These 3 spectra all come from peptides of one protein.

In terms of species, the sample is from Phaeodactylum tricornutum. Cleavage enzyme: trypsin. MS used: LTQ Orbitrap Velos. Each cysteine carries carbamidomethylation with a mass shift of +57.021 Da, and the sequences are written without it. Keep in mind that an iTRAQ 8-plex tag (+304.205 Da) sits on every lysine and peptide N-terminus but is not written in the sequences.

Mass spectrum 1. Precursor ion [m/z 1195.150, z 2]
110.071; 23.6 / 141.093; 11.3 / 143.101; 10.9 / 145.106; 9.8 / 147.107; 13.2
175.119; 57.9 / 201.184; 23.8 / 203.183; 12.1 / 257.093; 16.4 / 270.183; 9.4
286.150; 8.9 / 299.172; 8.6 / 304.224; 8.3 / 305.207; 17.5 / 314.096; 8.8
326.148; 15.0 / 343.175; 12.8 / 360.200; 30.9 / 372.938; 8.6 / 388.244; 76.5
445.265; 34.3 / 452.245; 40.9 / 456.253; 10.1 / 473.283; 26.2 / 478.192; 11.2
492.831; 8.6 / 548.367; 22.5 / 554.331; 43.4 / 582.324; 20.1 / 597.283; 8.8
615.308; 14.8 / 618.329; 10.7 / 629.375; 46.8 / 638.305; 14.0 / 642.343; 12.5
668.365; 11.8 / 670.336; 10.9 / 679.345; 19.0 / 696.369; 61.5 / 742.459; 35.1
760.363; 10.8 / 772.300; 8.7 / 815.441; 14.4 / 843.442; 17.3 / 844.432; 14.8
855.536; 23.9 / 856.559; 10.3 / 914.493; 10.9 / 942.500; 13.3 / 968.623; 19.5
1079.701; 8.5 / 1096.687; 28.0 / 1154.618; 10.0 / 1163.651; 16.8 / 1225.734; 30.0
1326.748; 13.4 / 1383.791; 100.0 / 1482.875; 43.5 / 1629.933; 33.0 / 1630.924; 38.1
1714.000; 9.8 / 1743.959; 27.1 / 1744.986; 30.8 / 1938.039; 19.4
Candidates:
* M(+15.99)GHNFVGTEQLLLGVIGQR (confidence 99%)
What each peak is: 1383.791 -> y13 | 696.369 -> b4-64 | 175.119 -> y1 | 629.375 -> y6 | 1482.875 -> y14 | 452.245 -> b1 | 1630.924 -> y15 isotope | 742.459 -> y7 | 1629.933 -> y15 | 360.200 -> y3 | 1225.734 -> y11 | 1096.687 -> y10 | 1743.959 -> y16 | 473.283 -> y4 | 855.536 -> y8 | 110.071 -> Imm-H | 968.623 -> y9 | 1938.039 -> y18 | 843.442 -> b5-64 | 638.305 -> b9-18^2+ | 1326.748 -> y12 | 343.175 -> y3-17 | 760.363 -> b4 | 618.329 -> a3 | 456.253 -> y4-17 | 270.183 -> internal LGV | 286.150 -> y2-17 | 299.172 -> internal IGQ

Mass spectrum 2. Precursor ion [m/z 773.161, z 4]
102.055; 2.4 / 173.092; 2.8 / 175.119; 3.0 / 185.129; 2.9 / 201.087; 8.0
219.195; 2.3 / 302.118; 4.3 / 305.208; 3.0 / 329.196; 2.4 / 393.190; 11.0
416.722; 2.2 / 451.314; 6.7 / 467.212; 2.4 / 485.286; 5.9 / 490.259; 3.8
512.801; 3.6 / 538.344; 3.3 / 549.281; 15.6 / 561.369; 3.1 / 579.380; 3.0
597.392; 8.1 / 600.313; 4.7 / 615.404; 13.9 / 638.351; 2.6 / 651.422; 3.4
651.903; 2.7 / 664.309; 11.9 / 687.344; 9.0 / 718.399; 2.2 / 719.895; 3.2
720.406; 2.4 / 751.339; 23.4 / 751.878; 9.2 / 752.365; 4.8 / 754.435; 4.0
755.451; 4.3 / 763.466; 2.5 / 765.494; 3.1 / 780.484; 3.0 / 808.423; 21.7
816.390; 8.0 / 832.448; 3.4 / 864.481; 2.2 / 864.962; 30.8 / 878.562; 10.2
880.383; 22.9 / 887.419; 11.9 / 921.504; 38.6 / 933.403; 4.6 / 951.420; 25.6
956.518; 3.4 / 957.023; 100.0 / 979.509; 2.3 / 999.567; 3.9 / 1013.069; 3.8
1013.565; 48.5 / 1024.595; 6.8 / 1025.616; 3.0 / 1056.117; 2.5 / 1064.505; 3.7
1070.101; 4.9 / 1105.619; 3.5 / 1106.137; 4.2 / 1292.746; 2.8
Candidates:
* DLGQNFVGTEHILLALIAESDGVAM(+15.99)R (confidence 99%)
What each peak is: 957.023 -> b15^2+ | 1013.565 -> b16^2+ | 921.504 -> b14^2+ | 864.962 -> b13^2+ | 951.420 -> y9 | 751.339 -> y7 | 880.383 -> y8 | 808.423 -> b12^2+ | 549.281 -> y5 | 887.419 -> y9-64 | 664.309 -> y6 | 393.190 -> y3 | 751.878 -> b11^2+ | 687.344 -> y7-64 | 201.087 -> internal AE | 1070.101 -> b17^2+ | 600.313 -> y6-64 | 933.403 -> y9-18 | 1064.505 -> y10 | 1105.619 -> b18^2+ | 832.448 -> b5 | 175.119 -> y1 | 185.129 -> internal LA | 173.092 -> internal AE-28 | 467.212 -> y9-18^2+ | 102.055 -> Imm-E | 979.509 -> b6 | 718.399 -> b4

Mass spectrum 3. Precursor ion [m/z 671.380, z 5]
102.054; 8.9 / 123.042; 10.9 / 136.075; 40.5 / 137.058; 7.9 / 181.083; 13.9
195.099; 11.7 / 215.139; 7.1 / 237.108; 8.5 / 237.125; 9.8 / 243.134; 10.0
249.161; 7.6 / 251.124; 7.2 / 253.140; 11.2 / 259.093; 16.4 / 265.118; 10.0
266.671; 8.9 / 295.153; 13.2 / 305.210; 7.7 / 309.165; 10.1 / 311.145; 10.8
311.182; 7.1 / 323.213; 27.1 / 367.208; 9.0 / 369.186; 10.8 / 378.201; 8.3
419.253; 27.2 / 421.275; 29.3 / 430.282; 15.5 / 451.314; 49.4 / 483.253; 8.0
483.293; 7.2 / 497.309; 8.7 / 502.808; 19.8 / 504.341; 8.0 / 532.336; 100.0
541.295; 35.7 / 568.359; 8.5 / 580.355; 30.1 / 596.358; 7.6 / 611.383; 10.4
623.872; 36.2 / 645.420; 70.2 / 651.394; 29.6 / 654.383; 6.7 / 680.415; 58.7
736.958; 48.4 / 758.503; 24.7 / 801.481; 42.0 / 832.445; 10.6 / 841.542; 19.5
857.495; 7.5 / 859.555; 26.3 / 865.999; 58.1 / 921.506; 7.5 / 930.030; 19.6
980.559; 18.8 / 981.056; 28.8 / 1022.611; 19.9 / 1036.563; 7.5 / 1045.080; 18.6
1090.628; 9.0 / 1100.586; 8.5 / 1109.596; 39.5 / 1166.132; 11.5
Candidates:
* NLILTYIEETQEEILRPLTQAEK (confidence 99%)
What each peak is: 532.336 -> b2 | 645.420 -> b3 | 680.415 -> y9^2+ | 865.999 -> y12^2+ | 451.314 -> y1 | 736.958 -> y10^2+ | 801.481 -> y11^2+ | 136.075 -> Imm-Y | 1109.596 -> y16^2+ | 623.872 -> y8^2+ | 580.355 -> y2 | 651.394 -> y3 | 981.056 -> y14^2+ isotope | 419.253 -> b1 | 859.555 -> b5 | 758.503 -> b4 | 1022.611 -> b6 | 930.030 -> y13^2+ | 841.542 -> b5-18 | 980.559 -> y14^2+ | 1045.080 -> y15^2+ | 259.093 -> internal EE | 1166.132 -> y17^2+ | 243.134 -> internal IE | 265.118 -> internal TY | 1090.628 -> y7 | 102.054 -> Imm-E | 1100.586 -> y16-18^2+ | 378.201 -> internal LTY | 504.341 -> a2 | 305.210 -> tag ion | 1036.563 -> y15-17^2+ | 857.495 -> y12-17^2+ | 921.506 -> y13-17^2+ | 215.139 -> internal LT

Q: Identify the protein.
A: ATP-dependent clp protease ATP-binding subunit (clpC, A0A6B9XNB8).

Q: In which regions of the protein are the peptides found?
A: MGHNFVGTEQLLLGVIGQR (23-41), DLGQNFVGTEHILLALIAESDGVAMR (97-122), NLILTYIEETQEEILRPLTQAEK (136-158).

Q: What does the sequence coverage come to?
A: 7%, that is 68 of 926 residues.